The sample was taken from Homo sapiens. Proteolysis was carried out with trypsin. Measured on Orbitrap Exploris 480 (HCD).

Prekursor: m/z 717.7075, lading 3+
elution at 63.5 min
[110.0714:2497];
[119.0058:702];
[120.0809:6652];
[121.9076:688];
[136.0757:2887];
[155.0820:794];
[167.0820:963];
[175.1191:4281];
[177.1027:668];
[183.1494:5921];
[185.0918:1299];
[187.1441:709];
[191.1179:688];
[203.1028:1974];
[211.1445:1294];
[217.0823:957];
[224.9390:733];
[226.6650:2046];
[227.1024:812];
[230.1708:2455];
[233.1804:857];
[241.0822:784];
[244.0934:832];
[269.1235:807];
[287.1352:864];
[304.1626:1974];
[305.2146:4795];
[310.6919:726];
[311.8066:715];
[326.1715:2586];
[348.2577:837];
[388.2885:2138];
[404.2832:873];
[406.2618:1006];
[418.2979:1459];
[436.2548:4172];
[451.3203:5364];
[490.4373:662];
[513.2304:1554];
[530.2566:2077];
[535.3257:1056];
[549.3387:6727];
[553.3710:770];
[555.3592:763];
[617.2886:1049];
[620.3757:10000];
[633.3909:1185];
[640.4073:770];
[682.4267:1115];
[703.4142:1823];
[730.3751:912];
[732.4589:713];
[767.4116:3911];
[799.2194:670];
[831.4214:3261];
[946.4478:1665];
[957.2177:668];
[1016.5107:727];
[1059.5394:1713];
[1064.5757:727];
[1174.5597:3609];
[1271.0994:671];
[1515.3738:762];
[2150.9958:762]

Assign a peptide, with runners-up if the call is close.
(tmtpro)-MLAM(ox)PIDLDTLSPEER, probability 0.99

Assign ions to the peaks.
620.3757 is b3, 549.3387 is b2, 305.2146 is tag ion, 175.1191 is y1, 436.2548 is b1, 767.4116 is b4, 1174.5597 is y10, 831.4214 is y7, 326.1715 is internal-PID, 530.2566 is y4, 304.1626 is y2, 703.4142 is b4-64, 1059.5394 is y9, 946.4478 is y8, 513.2304 is y4-17, 617.2886 is y5, 730.3751 is y6, 287.1352 is y2-17

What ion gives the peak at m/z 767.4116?
Assignment for m/z 767.4116: b4, i.e. the first 4 residues (MLAM), charge 1+.

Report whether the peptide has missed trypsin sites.
Zero.

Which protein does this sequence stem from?
Large ribosomal subunit protein mL55 (MRPL55, Q7Z7F7), residues 74 to 89.

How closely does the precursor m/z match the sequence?
Referenced to the computed m/z of 717.7047, the error is +3.8 ppm.